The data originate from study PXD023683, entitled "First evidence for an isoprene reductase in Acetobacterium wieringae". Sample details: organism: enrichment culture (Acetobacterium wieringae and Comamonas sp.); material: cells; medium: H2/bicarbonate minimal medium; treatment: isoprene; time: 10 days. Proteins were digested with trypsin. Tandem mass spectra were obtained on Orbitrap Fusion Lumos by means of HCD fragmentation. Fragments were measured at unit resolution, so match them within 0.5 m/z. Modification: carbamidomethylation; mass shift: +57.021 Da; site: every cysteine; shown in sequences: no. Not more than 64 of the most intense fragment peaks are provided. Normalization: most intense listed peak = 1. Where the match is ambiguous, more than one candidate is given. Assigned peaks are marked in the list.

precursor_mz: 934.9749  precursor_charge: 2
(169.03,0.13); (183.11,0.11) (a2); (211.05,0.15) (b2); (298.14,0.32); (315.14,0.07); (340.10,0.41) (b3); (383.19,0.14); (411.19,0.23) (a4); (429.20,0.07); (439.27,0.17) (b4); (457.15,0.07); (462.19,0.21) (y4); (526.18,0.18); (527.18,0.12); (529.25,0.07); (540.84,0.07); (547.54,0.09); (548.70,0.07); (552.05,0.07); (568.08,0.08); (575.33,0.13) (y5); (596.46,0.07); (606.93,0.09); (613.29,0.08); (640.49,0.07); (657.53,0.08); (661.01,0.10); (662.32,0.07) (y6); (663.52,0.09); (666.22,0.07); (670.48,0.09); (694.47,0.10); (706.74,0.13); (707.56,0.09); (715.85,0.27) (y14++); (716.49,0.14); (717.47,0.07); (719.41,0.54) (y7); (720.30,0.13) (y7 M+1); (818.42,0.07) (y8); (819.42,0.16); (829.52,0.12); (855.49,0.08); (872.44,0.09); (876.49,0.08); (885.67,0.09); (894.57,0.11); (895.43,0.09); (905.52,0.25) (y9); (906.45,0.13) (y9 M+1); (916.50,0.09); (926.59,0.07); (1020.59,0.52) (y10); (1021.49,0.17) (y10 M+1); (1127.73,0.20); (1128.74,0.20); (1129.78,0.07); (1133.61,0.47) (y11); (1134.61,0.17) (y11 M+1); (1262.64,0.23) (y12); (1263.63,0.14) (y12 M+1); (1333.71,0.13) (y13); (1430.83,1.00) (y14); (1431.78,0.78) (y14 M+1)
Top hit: [Gln->pyro-Glu]-QVEVPAEIDSVGSLGVMR (99%)
Chemical formula: C80H133N21O28S
Error: +0.2 ppm
Cleavages seen: 13 of 17
Order taken from the database: Q1-V2, G15-R18